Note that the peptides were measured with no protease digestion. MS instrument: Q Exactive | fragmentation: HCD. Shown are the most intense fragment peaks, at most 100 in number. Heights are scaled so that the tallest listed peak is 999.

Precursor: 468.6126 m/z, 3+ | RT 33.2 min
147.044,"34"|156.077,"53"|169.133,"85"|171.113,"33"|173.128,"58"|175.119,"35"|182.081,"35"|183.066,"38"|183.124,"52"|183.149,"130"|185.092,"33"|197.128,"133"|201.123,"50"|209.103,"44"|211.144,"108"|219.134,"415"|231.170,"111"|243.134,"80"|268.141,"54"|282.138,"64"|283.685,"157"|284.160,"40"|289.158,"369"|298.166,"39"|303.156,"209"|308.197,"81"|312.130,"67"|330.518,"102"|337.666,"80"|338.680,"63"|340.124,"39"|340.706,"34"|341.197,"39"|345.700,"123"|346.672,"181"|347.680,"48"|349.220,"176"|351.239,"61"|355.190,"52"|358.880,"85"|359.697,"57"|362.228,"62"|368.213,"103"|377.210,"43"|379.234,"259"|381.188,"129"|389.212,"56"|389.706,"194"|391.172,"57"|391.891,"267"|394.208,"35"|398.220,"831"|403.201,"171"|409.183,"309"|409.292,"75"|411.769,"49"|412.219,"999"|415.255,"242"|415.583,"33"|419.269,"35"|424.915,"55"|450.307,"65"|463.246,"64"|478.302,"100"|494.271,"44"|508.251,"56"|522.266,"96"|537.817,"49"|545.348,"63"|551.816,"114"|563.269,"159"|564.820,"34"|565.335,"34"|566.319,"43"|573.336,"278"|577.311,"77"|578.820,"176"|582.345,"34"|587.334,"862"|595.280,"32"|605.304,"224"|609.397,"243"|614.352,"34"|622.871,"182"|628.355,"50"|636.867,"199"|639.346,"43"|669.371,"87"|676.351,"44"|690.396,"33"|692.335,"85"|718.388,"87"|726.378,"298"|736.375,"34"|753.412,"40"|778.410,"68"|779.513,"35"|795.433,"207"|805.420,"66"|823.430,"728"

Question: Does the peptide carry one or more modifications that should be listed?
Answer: No modification to report.

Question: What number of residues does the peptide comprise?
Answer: Peptide length = 12 residues.

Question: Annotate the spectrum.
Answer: 231.170 (y2 +VL) | 609.397 (y6) | 283.685 (b4++) | 340.706 (b5++ +N) | 795.433 (b6 +D) | 398.220 (b6++) | 551.816 (b9++ +PPL) | 587.334 (b10++ +A) | 636.867 (b11++ +V) | 778.410 (b6-NH3) | 389.212 (b6-H2O++) | 389.706 (b6-NH3++) | 578.820 (b10-NH3++) | 628.355 (b11-NH3++) | 308.197 (int PPL) | 379.234 (int PPLA) | 478.302 (int PPLAV)

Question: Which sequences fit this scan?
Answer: RPRRNDPPLAVL
How sure: very high, 99%
Next best: none in contention